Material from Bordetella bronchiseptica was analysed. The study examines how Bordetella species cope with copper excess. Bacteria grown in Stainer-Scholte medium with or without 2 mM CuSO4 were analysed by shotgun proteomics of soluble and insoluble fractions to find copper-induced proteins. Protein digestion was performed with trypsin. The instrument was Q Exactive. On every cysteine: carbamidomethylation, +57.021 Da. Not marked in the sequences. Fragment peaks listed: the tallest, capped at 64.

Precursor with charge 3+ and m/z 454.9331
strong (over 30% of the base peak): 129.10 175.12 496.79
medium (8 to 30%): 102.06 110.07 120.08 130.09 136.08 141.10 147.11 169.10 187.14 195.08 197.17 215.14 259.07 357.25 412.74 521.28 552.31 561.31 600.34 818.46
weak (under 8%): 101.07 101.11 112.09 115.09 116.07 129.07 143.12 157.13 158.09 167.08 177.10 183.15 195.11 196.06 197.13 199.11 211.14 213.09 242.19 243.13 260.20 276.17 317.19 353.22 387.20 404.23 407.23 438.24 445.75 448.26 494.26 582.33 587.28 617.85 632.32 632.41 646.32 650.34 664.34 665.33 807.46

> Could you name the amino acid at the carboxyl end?
R (arginine).

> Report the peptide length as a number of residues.
12 amino acid residues.

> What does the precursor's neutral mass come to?
Applying (m/z − 1.00728) × 3 yields 1361.777 Da.

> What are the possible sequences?
KLEPAPLARPDR
ID confidence: high
Not ruled out: none found

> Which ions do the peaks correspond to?
ion	m/z
a1+	101.11
immonium E	102.06
immonium R-NH3	112.09
y1-NH3+	158.09
y1+	175.12
b2+	242.19
b3-H2O+	353.22
y3+	387.20
y7-NH3++	404.23
y7++	412.74
y8++	448.26
y9++	496.79
y10-H2O++	552.31
y10++	561.31
y11++	617.85

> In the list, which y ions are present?
y1, y3, y7, y8, y9, y10 and y11.

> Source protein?
3-hydroxyacyl-CoA dehydrogenase, NAD binding domain protein (L490_1573, A0ABR4RGH4), residues 57 to 68.